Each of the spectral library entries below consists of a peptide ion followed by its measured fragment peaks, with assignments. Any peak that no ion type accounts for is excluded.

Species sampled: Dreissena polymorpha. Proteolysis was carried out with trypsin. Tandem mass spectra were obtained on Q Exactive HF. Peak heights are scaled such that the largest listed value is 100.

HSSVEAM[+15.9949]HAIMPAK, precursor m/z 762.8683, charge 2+
110.072; 100 <imm(H)>
129.102; 36 <y1-H2O>
147.112; 15 <y1>
197.103; 8 <a2>
218.150; 9 <y2>
225.100; 45 <b2>
300.139; 8 <int MPA>
315.202; 89 <y3>
446.244; 34 <y4>
483.707; 12 <b9^2+>
540.248; 25 <b5>
730.868; 12 <precursor-CH4SO^2+>
1015.495; 14 <b10-CH4SO>
1079.508; 8 <b10>
1146.542; 9 <b11-CH4SO>
1210.538; 11 <b11>
Confidence: near certain

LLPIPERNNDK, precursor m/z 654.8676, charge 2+
129.102; 22 <y1-H2O>
130.086; 6 <y1-NH3>
147.114; 9 <y1>
183.149; 82 <int LP-CO>
199.180; 40 <a2>
211.144; 25 <int LP>
227.102; 2 <int PE>
227.176; 16 <b2>
324.229; 9 <b3>
428.203; 2 <y7-NH3^2+>
436.715; 39 <y7^2+>
493.258; 5 <y8^2+>
541.783; 22 <y9^2+>
598.327; 2 <y10^2+>
628.319; 1 <y5-H2O>
646.324; 2 <y5>
726.316; 15 <int PERNND>
854.418; 5 <y7-H2O>
855.394; 9 <y7-NH3>
872.422; 100 <y7>
985.506; 7 <y8>
1065.531; 4 <y9-NH3>
1082.558; 46 <y9>
Confidence: near certain

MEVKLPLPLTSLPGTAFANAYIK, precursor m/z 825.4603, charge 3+
183.149; 17 <int LP-CO>
211.144; 19 <int LP>
233.096; 11 <a2>
256.129; 9 <int PGT>
261.090; 24 <b2>
294.181; 26 <int PLT-H2O>
312.192; 9 <int PLT>
360.157; 9 <b3>
454.768; 30 <b8^2+>
494.298; 8 <y4>
576.809; 11 <y11^2+>
601.342; 13 <b5>
608.338; 11 <y5>
679.377; 13 <y6>
698.391; 10 <b6>
811.476; 39 <b7>
897.483; 10 <y8>
998.535; 8 <y9>
1055.548; 15 <y10>
1152.607; 100 <y11>
1191.682; 10 <b11-H2O>
Confidence: near certain